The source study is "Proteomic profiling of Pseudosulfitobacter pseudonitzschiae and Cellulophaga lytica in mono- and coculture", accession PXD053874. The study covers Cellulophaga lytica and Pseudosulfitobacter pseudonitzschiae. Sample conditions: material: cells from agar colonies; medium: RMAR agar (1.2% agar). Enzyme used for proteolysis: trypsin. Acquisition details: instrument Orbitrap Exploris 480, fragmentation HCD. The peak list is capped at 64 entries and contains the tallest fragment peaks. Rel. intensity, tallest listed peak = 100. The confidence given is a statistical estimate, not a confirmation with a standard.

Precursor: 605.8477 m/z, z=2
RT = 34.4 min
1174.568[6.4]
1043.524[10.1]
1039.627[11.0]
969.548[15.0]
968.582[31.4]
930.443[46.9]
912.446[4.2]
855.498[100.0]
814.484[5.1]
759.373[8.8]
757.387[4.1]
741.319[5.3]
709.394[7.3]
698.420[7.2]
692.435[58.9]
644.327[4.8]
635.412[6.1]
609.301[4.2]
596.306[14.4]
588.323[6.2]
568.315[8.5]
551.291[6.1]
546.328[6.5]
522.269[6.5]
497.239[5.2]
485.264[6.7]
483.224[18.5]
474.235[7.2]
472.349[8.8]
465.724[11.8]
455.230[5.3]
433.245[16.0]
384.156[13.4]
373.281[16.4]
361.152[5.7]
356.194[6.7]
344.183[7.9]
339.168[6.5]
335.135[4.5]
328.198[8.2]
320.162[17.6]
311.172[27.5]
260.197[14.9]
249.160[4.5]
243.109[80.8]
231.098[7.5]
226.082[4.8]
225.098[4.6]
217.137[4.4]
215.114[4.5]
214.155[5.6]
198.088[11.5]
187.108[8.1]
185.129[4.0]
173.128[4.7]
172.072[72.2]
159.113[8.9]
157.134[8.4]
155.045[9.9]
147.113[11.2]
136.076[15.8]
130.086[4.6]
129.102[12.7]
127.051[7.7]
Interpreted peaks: y1 +K at 147.113, y2 +L at 260.197, y3 +I at 373.281, y4 +V at 472.349, y5 +Y at 635.412, y6 +G at 692.435, y7 +Y at 855.498, y8 +L at 968.582, y9 +A at 1039.627, b2 +GN at 172.072, b3 +A at 243.109, b4 +L at 356.194, y1-H2O at 129.102, y1-NH3 at 130.086, b2-NH3 at 155.045, b3-H2O at 225.098, b3-NH3 at 226.082, b4-NH3 at 339.168, a3 at 215.114, a4 at 328.198, int AL-CO at 157.134, int AL at 185.129, int GYV at 320.162, int YGY at 384.156, int GYVI at 433.245, int YGYV at 483.224, int LYGY at 497.239, imm Y at 136.076
Putative peptide: GNALYGYVILK (0.99)
Modified residues: none
Chemical formula: C58H91N13O15
Monoisotopic mass: 1209.6758 Da
Precursor mass error: +4.2 ppm
Cleavages seen: 9 of 10
Species: Cellulophaga lytica
Probable second peptide in the scan: VSITELMLPSHSNFGGK (3+), giving b2 at 187.108, y5 at 522.269, y6 at 609.301, y9 at 930.443, y10 at 1043.524, y11 at 1174.568